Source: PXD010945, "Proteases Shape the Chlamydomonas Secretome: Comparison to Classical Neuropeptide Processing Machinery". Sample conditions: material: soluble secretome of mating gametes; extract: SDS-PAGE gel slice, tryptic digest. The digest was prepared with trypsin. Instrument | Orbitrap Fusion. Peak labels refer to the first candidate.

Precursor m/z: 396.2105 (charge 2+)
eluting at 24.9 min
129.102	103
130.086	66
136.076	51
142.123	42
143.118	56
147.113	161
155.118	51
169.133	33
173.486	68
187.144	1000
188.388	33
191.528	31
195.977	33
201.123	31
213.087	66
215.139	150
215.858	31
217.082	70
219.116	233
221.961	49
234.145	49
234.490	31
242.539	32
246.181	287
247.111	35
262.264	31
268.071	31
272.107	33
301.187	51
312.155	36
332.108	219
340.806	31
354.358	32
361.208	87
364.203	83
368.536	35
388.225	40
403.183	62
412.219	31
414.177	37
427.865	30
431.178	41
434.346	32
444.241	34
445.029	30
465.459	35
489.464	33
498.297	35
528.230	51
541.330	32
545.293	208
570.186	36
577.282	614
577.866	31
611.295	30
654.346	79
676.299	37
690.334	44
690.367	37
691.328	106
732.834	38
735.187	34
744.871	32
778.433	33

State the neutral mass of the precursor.
(m/z − 1.00728) × 2 = 790.406 Da.

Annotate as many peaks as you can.
147.113 y1, 246.181 y2, 361.208 y3, 577.282 y5, 690.367 y6, 215.139 b2, 129.102 y1-18, 130.086 y1-17, 528.230 b5-18, 187.144 a2, 201.123 internal-LS, 217.082 internal-SE, 332.108 internal-SED, 431.178 internal-SEDV

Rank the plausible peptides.
TLSEDVK [0.98]